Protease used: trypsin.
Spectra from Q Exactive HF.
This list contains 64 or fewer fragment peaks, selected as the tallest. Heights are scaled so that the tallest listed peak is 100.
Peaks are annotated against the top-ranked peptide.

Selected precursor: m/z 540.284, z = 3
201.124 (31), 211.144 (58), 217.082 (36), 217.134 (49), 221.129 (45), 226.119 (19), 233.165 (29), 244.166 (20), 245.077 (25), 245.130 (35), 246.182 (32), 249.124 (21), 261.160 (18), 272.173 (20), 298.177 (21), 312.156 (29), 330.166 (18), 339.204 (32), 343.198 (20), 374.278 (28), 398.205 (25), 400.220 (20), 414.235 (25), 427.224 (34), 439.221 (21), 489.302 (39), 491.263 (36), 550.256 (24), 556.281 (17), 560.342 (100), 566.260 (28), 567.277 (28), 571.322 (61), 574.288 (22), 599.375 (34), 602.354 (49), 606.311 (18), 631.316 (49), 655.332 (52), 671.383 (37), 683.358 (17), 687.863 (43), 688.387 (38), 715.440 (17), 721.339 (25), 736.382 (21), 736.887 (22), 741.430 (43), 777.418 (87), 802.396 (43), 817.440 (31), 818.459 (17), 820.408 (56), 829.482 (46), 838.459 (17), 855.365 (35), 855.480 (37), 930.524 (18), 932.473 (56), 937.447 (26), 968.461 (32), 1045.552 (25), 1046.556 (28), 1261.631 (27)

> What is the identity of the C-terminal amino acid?
Lysine, written K.

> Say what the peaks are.
  560.34 y5
  932.47 y8
  655.33 int. PLSELD
  217.13 a2
  631.32 y11 2+
  802.40 b7
  687.86 y12 2+
  489.30 y4
  688.39 y6
  671.38 y6-NH3
  491.26 y13 3+
  245.13 b2
  246.18 y2
  817.44 y7
  312.16 int. LSE-H2O
  1046.56 y9 isotope
  374.28 y3
  1261.63 y11
  414.24 int. ADKV
  1045.55 y9
  574.29 b5
  736.89 y13 2+ isotope
  736.38 y13 2+
  298.18 int. PLS
  343.20 int. DKV
  400.22 y7-H2O 2+
  330.17 int. LSE
  556.28 b5-H2O

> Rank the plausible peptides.
FPLSELDEQADKVK, 99%
Apparently also in the isolation window: GDGGSPLVC[Carbamidomethyl]PIQYEK, 3+, precursor 540.59. Ions: y3 439.22, y4 567.28, y6 777.42, y7 937.45